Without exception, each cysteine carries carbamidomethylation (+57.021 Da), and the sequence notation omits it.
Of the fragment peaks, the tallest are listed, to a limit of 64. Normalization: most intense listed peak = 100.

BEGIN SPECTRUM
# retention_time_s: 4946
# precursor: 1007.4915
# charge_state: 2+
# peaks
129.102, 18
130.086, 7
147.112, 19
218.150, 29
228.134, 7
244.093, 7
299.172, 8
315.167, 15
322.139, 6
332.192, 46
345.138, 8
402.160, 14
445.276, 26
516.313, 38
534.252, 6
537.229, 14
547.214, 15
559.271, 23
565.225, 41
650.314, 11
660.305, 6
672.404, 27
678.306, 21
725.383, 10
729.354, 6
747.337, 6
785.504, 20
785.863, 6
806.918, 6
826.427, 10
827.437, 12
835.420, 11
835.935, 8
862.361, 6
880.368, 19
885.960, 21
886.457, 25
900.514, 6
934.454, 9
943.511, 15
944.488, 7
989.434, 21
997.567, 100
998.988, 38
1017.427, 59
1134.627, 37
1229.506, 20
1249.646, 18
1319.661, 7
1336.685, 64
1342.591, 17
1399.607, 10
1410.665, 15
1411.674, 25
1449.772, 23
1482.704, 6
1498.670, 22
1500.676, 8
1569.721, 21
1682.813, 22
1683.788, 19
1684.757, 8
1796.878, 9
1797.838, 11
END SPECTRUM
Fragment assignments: y10 997.567; y13 1336.685; b10 1017.427; y3 332.192; b6 565.225; prec-NH3++ 998.988; y5 516.313; y11 1134.627; y2 218.150; y7 672.404; y4 445.276; y17++ isotope 886.457; y14 1449.772; b17 1682.813; b15 1498.670; a10 989.434; y17++ 885.960; b16 1569.721; b7 678.306; b12 1229.506; y1 147.112; b9 880.368; y12 1249.646; y1-H2O 129.102; b13 1342.591; b6-H2O 547.214; y3-NH3 315.167; b5 402.160; a6 537.229; a7 650.314; b14 1399.607; y16-H2O++ 826.427; y14++ 725.383; b4 345.138; internal-ALN 299.172; y1-NH3 130.086; internal-LN 228.134; y13-NH3 1319.661; b3 244.093; b7-H2O 660.305; b8-H2O 747.337; internal-TGY 322.139; y15++ 806.918; b9-H2O 862.361; y9 900.514
Rank 1: AGDTGYISDHPDIGVALNAK
Certainty: 0.99
Modified residues: none
Formula: C87H136N24O31
Monoisotopic mass: 2012.9803 Da
Error: -5.9 ppm
Matched intensity: 81%
Bonds covered: 17 of 19
Order not shown by the fragments: A1-D3

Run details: Protease: trypsin. The instrument in this experiment was Orbitrap Exploris 480; ions were fragmented by HCD.